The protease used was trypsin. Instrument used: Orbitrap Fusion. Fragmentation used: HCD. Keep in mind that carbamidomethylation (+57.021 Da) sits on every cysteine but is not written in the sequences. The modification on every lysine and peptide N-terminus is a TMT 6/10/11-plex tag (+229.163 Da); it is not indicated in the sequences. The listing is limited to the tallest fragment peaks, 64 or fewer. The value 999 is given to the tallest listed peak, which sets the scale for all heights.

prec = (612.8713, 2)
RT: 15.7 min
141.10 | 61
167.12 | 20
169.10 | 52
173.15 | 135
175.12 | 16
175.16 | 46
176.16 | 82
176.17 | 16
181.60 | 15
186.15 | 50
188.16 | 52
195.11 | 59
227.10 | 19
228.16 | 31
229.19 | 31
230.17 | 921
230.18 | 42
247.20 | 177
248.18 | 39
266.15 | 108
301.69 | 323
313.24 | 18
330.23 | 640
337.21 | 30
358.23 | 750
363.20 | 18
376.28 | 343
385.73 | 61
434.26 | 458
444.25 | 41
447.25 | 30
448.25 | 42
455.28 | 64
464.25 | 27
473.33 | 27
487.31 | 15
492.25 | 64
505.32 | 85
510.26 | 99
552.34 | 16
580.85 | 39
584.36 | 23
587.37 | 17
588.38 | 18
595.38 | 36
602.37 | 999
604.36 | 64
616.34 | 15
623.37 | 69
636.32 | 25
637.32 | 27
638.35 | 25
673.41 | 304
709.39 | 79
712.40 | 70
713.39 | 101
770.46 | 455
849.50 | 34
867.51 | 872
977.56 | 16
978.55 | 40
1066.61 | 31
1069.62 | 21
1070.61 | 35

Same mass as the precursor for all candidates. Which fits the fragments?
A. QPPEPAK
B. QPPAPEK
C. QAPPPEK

Selected: B, QPPAPEK. Matches among the b and y ions: 10 for A, 13 for B and 7 for C.

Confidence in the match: very strong
Labelled peaks: y3 602.37; tag ion 230.17; y6 867.51; b1 358.23; a1 330.23; y6^2 434.26; y5 770.46; y1 376.28; y4 673.41; PPA internal 266.15; y2 505.32; b4 623.37; b2 455.28; PPAPE internal 492.25; precursor-17^2 604.36; y5^2 385.73; PA-28 internal 141.10; PP internal 195.11; PA internal 169.10; a4 595.38; y6-18 849.50; y4^2 337.21; y3-18 584.36; PP-28 internal 167.12; PE internal 227.10; PPAP internal 363.20; b3 552.34; y2-18 487.31